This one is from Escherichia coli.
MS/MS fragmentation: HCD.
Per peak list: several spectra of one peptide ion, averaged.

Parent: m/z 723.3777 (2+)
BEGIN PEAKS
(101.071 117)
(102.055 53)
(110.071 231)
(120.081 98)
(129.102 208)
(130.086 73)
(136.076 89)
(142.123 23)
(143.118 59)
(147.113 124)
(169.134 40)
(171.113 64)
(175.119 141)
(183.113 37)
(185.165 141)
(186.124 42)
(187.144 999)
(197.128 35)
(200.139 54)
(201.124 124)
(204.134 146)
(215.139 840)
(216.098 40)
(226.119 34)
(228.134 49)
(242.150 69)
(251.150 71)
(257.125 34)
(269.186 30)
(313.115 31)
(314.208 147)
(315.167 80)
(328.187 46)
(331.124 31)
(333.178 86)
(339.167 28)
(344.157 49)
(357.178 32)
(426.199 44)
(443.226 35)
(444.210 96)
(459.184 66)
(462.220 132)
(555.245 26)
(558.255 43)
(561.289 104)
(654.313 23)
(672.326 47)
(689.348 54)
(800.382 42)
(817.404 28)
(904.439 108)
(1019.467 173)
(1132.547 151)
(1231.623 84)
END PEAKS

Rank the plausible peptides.
TLVLDSQQVEEGK
Confidence: high, 99%
Alternatives: none found

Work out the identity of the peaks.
{"imm. Q": 101.071, "imm. E": 102.055, "y1-H2O": 129.102, "y1-NH3": 130.086, "y1": 147.113, "y2-H2O": 186.124, "a2": 187.144, "b2-H2O": 197.128, "int. QV-CO": 200.139, "y2": 204.134, "b2": 215.139, "int. SQ": 216.098, "int. QV": 228.134, "int. QQ": 257.125, "int. DSQ-H2O": 313.115, "b3": 314.208, "y3-H2O": 315.167, "int. VLD": 328.187, "int. DSQ": 331.124, "y3": 333.178, "int. QVE-H2O": 339.167, "int. SQQ": 344.157, "int. QVE": 357.178, "int. SQQV": 443.226, "y4-H2O": 444.210, "int. DSQQ": 459.184, "y4": 462.220, "y5": 561.289, "y6-NH3": 672.326, "y6": 689.348, "y7-NH3": 800.382, "y7": 817.404, "y8": 904.439, "y9": 1019.467, "y10": 1132.547, "y11": 1231.623}